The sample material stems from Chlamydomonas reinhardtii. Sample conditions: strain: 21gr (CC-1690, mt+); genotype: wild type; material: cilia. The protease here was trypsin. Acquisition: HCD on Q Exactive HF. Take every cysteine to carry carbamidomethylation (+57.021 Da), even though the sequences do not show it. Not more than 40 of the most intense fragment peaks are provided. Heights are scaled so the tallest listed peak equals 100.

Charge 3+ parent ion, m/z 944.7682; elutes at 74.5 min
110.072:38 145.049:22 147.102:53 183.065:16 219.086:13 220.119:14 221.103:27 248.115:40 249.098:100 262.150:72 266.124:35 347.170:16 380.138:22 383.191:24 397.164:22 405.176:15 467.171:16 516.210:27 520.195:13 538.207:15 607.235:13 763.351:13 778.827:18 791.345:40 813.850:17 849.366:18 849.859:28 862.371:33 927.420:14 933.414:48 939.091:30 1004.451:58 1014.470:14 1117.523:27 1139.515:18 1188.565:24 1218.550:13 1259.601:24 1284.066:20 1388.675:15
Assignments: y2 +SR at 262.150, y7 at 791.345, y8 +A at 862.371, y9 +A at 933.414, y10 +A at 1004.451, y11 +L at 1117.523, y12 +A at 1188.565, y13 +A at 1259.601, y14 +E at 1388.675, y15²⁺ +H at 763.351, y21²⁺ at 1014.470, y23²⁺ +SY at 1139.515, y25²⁺ +SA at 1218.550, y26²⁺ +M at 1284.066, b2 +QH at 266.124, b3 +M at 397.164, b2-H2O at 248.115, b2-NH3 at 249.098, b3-NH3 at 380.138, b4-NH3 at 467.171, b5-NH3 at 538.207, b15-NH3²⁺ at 778.827, b16-H2O²⁺ at 813.850, b17-H2O²⁺ at 849.366, b17-NH3²⁺ at 849.859, p-NH3³⁺ at 939.091, H immonium at 110.072
Assignment: QHMSASYSSGLASHEAALAAAGGHYDSR (very strong, 99%)
PTMs: none | Chemical formula: C118H178N38O42S | Monoisotopic mass: 2831.2682 Da | Mass error: +5.2 ppm | Bonds covered: 14 of 27 | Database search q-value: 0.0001 | Source protein: Uncharacterized protein (CHLRE_12g531800v5, A8IVW2) | Location: 409-436 | Protein's organism: Chlamydomonas reinhardtii | Measured neutral mass: 2831.283 Da | Order not fixed by the main ion series: Q1-H2, S4-A5, S6-Y7, S8-S13, G22-D26, S27-R28